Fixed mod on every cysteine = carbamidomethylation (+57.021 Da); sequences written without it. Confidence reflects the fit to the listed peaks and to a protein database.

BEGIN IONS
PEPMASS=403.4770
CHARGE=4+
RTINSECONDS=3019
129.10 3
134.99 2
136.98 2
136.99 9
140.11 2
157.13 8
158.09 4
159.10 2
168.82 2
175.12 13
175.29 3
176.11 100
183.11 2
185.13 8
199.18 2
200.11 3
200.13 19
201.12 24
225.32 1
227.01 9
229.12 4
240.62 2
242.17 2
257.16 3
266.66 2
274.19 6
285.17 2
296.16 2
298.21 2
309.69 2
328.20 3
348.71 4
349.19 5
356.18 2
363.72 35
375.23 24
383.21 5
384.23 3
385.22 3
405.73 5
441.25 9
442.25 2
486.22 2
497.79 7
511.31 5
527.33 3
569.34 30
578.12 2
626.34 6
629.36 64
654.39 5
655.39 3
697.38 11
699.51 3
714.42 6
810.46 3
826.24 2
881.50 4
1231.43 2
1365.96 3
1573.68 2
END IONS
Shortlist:
  DISSTLIALADKHAR, almost certain
PTMs: none | Precursor mass error: +0.1 ppm | Bonds covered: 9 of 14 | Protein's organism: Homo sapiens | Neutral mass: 1609.879 Da | Order taken from the database: D1-I2, S3-L6, H13-A14
Ions assigned:
158.09	y1-NH3
175.12	y1
201.12	a2
229.12	b2
349.19	y6++
383.21	y3
405.73	y7++
441.25	y8++
486.22	b5-H2O
497.79	y9++
511.31	y4
626.34	y5
697.38	y6
810.46	y7
881.50	y8

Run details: Sampled organism(s): Homo sapiens. The digest was prepared with trypsin. The instrument was Orbitrap Exploris 480, and the fragmentation method was HCD.